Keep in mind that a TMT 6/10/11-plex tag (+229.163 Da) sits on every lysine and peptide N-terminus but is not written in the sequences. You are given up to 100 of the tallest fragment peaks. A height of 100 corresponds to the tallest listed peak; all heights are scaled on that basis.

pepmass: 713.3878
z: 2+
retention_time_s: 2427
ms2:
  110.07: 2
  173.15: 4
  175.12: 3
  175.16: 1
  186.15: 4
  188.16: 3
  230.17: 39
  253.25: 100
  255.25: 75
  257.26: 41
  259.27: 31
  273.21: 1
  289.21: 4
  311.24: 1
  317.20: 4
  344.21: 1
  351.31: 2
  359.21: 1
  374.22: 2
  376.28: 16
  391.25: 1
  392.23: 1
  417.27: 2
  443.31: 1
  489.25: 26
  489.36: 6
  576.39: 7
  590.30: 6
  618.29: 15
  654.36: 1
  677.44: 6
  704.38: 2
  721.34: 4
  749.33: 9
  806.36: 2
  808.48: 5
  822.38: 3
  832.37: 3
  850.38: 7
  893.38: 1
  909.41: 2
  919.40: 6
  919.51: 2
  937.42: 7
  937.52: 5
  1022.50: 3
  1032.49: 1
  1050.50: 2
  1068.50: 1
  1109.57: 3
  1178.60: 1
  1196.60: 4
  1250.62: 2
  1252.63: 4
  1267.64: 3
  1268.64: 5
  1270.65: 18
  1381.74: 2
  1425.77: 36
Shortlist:
1) SGDEMTSLK: 99%
Modifications: only the fixed ones; Chemical formula: C54[13C]8H106N12[15N]2O21S; Calculated monoisotopic mass: 1424.7587 Da; Precursor error: +1.7 ppm; Intensity explained: 42%; Backbone bonds with an ion: 8 of 8; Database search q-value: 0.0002; Order not shown by the fragments: none
Annotated peaks: tag ion (230.17), p (1425.77), b3 (489.25), y1 (376.28), b4 (618.29), b5 (749.33), b6 (850.38), y3 (576.39), b7 (937.42), b7-H2O (919.40), y2 (489.36), y4 (677.44), a4 (590.30), y6 (937.52), y5 (808.48), b1 (317.20), a1 (289.21), a5 (721.34), a8 (1022.50), b6-H2O (832.37), y8 (1109.57), a6 (822.38), a7 (909.41), b8 (1050.50), b2 (374.22), p-H2O²⁺ (704.38), y6-H2O (919.51), b8-H2O (1032.49)

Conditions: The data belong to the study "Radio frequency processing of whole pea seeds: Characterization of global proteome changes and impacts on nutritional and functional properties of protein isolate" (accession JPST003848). The sample is from Lathyrus oleraceus subsp. oleraceus. Sample details: material: seed protein isolate. Proteolysis was carried out with trypsin. Acquisition was done on Q Exactive.